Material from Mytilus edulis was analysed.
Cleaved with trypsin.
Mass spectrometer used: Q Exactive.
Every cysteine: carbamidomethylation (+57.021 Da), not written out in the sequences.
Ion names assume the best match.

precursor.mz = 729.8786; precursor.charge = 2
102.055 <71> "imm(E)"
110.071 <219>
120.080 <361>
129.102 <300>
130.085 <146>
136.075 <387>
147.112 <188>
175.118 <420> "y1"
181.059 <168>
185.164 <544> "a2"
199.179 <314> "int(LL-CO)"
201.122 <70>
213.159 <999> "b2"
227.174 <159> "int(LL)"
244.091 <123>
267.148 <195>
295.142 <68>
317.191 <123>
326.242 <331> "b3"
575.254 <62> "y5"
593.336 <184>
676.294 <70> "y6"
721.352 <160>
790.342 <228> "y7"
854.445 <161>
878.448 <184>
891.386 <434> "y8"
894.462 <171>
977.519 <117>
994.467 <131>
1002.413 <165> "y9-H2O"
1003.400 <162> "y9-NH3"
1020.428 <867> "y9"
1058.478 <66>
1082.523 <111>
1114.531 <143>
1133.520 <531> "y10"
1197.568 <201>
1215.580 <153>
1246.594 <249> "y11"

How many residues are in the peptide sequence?
The peptide is 13 residues long.

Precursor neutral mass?
The calculation (m/z − 1.00728) × 2 returns 1457.743 Da.

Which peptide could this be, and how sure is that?
VLLIETNTNGNDR
Estimated probability: 99%
Not ruled out: none found

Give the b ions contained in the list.
b2 and b3.

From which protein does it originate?
PLXNA (MEDL_5069, A0A8S3Q068), residues 86 to 98.

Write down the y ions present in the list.
y1, y5, y6, y7, y8, y9, y10 and y11.